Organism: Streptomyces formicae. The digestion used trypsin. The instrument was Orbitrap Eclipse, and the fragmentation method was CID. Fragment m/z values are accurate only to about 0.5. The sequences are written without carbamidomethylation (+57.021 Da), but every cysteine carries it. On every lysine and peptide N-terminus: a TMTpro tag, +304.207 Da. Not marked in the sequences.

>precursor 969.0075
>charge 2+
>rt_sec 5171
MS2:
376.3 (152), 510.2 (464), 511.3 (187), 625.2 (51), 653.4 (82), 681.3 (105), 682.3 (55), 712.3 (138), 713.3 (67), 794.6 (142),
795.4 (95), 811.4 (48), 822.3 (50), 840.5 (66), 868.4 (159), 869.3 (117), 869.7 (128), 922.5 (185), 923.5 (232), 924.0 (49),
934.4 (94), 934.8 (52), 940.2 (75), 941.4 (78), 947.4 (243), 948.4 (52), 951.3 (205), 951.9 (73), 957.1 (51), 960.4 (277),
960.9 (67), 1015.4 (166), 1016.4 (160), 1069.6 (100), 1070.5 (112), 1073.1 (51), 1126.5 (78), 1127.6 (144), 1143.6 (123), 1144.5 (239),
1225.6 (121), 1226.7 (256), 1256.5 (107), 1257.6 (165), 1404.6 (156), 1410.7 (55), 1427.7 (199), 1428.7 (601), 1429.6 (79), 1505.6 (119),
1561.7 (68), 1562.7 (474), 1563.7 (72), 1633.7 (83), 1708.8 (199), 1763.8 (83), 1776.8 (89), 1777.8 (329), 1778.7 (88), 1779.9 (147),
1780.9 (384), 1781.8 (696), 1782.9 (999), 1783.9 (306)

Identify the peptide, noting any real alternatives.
{"AGTFLQFGVSDYATR": "99%"}

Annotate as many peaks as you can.
ion	m/z
b1	376.3
y4	510.2
y4 isotope	511.3
y5	625.2
a4	653.4
b4	681.3
b4 isotope	682.3
y6	712.3
y6 isotope	713.3
b5	794.6
b5 isotope	795.4
y7	811.4
y8	868.4
b6	922.5
y9	1015.4
b7	1069.6
b8	1126.5
y10	1143.6
b9	1225.6
y11	1256.5
b11-NH3	1410.7
b11	1427.7
y14	1561.7